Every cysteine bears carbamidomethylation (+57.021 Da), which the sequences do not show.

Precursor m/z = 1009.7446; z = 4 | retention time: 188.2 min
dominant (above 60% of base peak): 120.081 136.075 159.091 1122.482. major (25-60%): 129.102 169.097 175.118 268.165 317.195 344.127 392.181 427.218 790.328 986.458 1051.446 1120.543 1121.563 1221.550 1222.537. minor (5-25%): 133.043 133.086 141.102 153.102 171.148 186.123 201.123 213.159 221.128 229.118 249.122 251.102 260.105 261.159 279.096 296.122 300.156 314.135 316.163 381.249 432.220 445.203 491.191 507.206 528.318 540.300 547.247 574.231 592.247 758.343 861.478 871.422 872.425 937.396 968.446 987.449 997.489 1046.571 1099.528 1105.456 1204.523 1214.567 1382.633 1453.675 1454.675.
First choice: GKPAVIFFWPMDFTFVCPSELIAFDHRFEEFQK
Certainty: 60%
Peak annotations: {"120.081": "immonium F", "129.102": "y1-H2O", "133.043": "immonium C(cam)", "133.086": "b3-H2O++", "159.091": "immonium W", "169.097": "b2-NH3", "186.123": "b2", "268.165": "int(PAV)", "296.122": "int(PSE-H2O)", "314.135": "int(PSE)", "344.127": "int(PMD)", "381.249": "int(PAVI)", "427.218": "int(PSEL)", "491.191": "int(PMDF)", "540.300": "int(PSELI)", "1046.571": "b9", "1120.543": "y8", "1382.633": "y10", "1453.675": "y11", "1454.675": "y11 isotope"}

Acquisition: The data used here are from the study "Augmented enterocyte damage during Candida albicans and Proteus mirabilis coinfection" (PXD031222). The study's record names Candida albicans and Proteus mirabilis HI4320. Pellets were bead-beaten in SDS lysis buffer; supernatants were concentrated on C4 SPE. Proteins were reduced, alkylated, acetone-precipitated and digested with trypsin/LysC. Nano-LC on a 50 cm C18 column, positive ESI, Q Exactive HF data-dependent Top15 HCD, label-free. Sample conditions: strain: HI4320; medium: KBM cell culture medium; treatment: none (unconditioned medium); time: 5 h. Peptides were produced with trypsin as the protease. Spectra were acquired on Q Exactive HF.